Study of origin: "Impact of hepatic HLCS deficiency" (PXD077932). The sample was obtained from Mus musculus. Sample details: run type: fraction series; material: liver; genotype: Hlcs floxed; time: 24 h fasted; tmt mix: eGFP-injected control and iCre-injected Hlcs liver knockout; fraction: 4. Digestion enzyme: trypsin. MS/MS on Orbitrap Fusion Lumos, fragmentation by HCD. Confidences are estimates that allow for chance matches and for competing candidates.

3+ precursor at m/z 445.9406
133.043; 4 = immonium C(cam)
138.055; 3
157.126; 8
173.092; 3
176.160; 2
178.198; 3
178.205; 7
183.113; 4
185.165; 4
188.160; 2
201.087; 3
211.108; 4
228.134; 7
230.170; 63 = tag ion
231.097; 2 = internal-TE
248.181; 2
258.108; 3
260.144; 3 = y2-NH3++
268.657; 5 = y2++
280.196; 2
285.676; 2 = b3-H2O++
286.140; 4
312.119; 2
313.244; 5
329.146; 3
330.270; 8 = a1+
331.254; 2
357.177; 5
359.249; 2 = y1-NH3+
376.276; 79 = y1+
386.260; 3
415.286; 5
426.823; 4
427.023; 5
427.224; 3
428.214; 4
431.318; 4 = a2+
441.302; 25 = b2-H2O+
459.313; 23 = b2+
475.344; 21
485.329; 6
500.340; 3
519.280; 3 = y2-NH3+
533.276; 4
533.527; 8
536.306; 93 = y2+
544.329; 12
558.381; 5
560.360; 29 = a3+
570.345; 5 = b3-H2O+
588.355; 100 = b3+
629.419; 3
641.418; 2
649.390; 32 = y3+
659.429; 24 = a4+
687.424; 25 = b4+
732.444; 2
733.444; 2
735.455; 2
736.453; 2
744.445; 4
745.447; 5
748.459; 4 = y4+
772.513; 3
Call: K[TMT6plex]TEVLC[Carbamidomethyl]K[TMT6plex]
Match probability: 0.80
Other candidates: none found